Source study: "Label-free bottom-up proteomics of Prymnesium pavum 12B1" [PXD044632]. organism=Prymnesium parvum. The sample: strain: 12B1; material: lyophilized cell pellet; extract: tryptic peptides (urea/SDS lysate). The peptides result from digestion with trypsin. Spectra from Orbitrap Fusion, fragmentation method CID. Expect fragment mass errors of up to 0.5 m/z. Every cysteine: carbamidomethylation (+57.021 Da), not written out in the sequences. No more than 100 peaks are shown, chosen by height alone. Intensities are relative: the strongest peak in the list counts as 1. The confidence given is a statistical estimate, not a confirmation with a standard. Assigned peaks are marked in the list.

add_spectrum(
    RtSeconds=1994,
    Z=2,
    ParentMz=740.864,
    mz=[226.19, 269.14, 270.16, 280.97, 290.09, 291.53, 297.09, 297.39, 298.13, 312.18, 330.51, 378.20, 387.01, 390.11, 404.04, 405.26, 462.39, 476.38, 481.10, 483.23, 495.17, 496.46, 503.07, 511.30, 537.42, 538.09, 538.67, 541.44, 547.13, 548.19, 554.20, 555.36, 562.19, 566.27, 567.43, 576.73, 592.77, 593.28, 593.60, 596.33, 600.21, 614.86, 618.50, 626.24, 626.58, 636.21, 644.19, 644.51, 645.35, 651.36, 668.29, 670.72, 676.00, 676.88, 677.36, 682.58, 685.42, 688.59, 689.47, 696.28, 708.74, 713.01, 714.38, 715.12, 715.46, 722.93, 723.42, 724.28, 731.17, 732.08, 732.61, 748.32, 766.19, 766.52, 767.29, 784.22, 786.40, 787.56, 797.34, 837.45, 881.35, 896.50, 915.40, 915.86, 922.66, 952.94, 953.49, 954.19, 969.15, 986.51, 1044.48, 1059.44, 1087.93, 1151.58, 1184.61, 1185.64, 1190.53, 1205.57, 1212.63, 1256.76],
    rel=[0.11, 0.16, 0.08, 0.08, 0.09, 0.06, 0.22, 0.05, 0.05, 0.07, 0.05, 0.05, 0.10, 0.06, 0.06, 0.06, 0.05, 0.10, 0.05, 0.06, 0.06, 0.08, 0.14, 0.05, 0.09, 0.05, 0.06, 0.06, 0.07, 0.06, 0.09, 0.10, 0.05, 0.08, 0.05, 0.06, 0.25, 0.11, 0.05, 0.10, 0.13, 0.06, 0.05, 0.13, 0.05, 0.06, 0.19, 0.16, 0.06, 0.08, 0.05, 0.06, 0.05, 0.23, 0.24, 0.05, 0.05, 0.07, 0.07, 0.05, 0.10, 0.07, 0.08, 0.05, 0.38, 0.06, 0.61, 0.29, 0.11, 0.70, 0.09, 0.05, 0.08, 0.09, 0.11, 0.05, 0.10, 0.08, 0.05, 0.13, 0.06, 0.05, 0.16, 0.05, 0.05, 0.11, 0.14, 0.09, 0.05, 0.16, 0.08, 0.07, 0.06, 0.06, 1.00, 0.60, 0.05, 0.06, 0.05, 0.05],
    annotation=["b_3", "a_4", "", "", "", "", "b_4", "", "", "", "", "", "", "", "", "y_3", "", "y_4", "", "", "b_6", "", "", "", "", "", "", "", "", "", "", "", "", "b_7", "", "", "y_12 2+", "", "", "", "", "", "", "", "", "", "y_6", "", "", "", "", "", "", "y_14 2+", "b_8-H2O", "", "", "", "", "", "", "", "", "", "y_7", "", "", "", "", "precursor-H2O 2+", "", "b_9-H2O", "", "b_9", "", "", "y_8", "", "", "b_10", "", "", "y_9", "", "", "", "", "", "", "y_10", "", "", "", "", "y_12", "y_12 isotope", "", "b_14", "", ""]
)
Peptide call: AGPAPTAEAAPAAEEK (prob. 99%)
Mods: none
Calculated monoisotopic mass: 1479.7205 Da
Protein match: Uncharacterized protein (AB1Y20_021241, A0AB34JKY8)
Residues: 82-97
Neutral mass: 1479.713 Da
Stretches of unproven order: A1-G2, P5-T6, P11-A12, E15-K16